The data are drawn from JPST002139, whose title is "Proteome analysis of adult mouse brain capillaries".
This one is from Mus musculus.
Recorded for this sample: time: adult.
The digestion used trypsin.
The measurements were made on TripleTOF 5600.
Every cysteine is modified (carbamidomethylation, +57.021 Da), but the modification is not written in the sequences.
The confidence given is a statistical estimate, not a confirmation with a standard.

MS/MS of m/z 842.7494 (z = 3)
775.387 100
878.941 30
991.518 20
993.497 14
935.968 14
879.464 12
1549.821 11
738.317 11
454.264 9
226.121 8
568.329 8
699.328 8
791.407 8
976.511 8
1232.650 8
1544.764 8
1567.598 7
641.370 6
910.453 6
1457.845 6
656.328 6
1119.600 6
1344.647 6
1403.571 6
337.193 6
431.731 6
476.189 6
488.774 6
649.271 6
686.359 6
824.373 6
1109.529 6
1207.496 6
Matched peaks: {"y7+": 791.407, "y9+": 991.518, "y11+": 1232.650, "y16++": 878.941, "y17++": 935.968, "y18++": 993.497, "y21+++": 775.387, "y6-H2O+": 686.359}
First choice: MAPQLDNPDSPQQISISNSEARK [strong, 90%]
Elemental formula: C104H172N32O39S
Precursor mass error: +3.3 ppm
Intensity explained: 53%
Backbone bonds with an ion: 7 of 22
From protein: Laminin subunit alpha-2 (Lama2, Q60675)
Position in protein: 550-572
Precursor neutral mass: 2525.226 Da